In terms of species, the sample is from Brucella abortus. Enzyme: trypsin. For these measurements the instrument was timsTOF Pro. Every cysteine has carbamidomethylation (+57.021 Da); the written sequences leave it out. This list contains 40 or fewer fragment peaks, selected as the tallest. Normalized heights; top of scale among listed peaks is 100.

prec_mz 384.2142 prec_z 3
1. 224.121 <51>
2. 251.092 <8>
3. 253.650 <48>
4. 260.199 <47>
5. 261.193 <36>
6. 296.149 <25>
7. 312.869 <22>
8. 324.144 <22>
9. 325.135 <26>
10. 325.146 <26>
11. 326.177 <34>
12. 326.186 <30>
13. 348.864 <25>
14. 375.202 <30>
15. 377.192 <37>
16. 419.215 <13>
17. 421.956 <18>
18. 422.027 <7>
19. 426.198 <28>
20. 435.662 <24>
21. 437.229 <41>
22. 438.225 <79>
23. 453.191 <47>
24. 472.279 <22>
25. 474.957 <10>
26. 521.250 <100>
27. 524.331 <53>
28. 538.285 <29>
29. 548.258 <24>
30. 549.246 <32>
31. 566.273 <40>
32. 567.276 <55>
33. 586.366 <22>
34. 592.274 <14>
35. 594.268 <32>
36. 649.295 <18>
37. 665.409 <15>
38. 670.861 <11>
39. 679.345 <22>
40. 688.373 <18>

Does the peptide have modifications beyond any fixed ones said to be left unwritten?
None to report.

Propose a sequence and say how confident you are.
- LWHELPDIK [highly likely]

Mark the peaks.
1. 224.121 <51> unknown
2. 251.092 <8> unknown
3. 253.650 <48> unknown
4. 260.199 <47> y_2
5. 261.193 <36> unknown
6. 296.149 <25> unknown
7. 312.869 <22> unknown
8. 324.144 <22> unknown
9. 325.135 <26> unknown
10. 325.146 <26> unknown
11. 326.177 <34> unknown
12. 326.186 <30> unknown
13. 348.864 <25> unknown
14. 375.202 <30> unknown
15. 377.192 <37> unknown
16. 419.215 <13> b_3-18
17. 421.956 <18> unknown
18. 422.027 <7> unknown
19. 426.198 <28> unknown
20. 435.662 <24> unknown
21. 437.229 <41> b_3
22. 438.225 <79> unknown
23. 453.191 <47> unknown
24. 472.279 <22> y_4
25. 474.957 <10> unknown
26. 521.250 <100> unknown
27. 524.331 <53> unknown
28. 538.285 <29> unknown
29. 548.258 <24> b_4-18
30. 549.246 <32> unknown
31. 566.273 <40> b_4
32. 567.276 <55> unknown
33. 586.366 <22> unknown
34. 592.274 <14> unknown
35. 594.268 <32> unknown
36. 649.295 <18> unknown
37. 665.409 <15> unknown
38. 670.861 <11> unknown
39. 679.345 <22> b_5
40. 688.373 <18> unknown

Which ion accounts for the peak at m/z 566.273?
m/z 566.273 is b_4: the first 4 residues (LWHE), charge 1+.